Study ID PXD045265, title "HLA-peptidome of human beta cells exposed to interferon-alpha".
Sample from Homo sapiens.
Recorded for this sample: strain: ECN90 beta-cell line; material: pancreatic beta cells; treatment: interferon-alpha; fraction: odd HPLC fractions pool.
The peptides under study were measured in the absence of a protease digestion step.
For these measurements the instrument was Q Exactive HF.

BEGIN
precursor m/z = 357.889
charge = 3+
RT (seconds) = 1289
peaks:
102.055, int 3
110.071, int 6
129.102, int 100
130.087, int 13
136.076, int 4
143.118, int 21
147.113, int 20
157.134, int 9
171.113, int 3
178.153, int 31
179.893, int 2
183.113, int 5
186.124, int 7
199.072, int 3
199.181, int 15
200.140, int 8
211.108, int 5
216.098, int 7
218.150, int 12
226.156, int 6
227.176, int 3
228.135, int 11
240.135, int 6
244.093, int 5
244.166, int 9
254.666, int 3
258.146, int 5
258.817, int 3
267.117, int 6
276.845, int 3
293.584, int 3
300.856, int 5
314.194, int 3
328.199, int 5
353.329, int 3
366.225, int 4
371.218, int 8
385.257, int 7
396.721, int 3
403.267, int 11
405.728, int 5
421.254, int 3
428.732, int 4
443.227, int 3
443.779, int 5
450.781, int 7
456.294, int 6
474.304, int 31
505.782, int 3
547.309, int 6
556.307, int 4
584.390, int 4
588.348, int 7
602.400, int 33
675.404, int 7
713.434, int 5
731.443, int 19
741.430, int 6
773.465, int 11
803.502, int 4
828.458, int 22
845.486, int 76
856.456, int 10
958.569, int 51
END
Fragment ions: 102.055 [E immonium], 129.102 [y1-H2O], 130.087 [y1-NH3], 147.113 [y1], 186.124 [int. GK], 199.181 [a2], 200.140 [y2-H2O], 216.098 [int. NE-CO], 218.150 [y2], 227.176 [b2], 228.135 [int. LN], 240.135 [int. EK-H2O], 244.093 [int. NE], 258.146 [int. EK], 328.199 [int. AGKA], 366.225 [y7^2+], 385.257 [y4-H2O], 403.267 [y4], 443.227 [int. NEKA], 474.304 [y5], 602.400 [y6], 713.434 [y7-H2O], 731.443 [y7], 828.458 [y8-NH3], 845.486 [y8], 958.569 [y9]
Candidate sequences: {"ILNEKAGKAK": "99%"}
Mods: none
Calculated mass: 1070.6448 Da
Protein's organism: Homo sapiens
Observed mass: 1070.645 Da
Residues whose order the peaks leave open: G7-K8